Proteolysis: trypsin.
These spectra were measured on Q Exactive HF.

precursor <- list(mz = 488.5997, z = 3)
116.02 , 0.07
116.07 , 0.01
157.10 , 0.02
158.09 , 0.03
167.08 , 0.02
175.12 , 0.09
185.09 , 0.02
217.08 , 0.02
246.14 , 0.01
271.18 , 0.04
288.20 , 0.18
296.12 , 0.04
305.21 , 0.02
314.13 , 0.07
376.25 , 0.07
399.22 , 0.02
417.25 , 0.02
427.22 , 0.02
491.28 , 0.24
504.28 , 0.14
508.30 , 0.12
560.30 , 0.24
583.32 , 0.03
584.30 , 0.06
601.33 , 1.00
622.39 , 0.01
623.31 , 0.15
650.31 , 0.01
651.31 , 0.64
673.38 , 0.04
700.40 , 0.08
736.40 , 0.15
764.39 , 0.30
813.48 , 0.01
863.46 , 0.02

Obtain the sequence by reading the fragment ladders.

With a charge of 3+, the precursor at m/z 488.5997 amounts to 1462.777 Da as a neutral molecule.

y series, read from the C-terminus, starting from water plus a proton (19.018):
y1 175.12: +156.10 = R
y2 288.20: +113.08 = L/I
y3 417.25: +129.05 = E
y4 504.28: +87.03 = S
y5 601.33: +97.05 = P
y6 700.40: +99.07 = V
y7 813.48: +113.08 = L/I
Remainder from the last y ion to MH+: 650.30 = perhaps C(+57.02) + W, after taking off the terminal +304.21 (order unknown)

Starting from a proton (1.007), the b series reads from the N-terminus:
b1 376.25: +375.24 = A with the terminal +304.21
b2 491.28: +115.03 = D
b3 651.31: +160.03 = C(+57.02)
b4 764.39: +113.08 = L/I
b5 863.46: +99.07 = V

Sequence matched: [TMTpro]-ADC[Carbamidomethyl]LVPSEIR (theoretical mass 1462.777 Da). Telling L from I takes more than these masses.

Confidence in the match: 99%
Peak identities: y1 (175.12) | y2 (288.20) | y3 (417.25) | y4 (504.28) | y5 (601.33) | y6 (700.40) | y7 (813.48) | b1 (376.25) | b2 (491.28) | b3 (651.31) | b4 (764.39) | b5 (863.46) | y1-NH3 (158.09) | y2-NH3 (271.18) | y5-H2O (583.32) | y5-NH3 (584.30) | a3 (623.31) | a4 (736.40) | int(PS-CO) (157.10) | int(PS-H2O) (167.08) | int(PS) (185.09) | int(SE) (217.08) | int(PSE-H2O) (296.12) | int(PSE) (314.13) | int(PSEI) (427.22) | cleaved tag (305.21)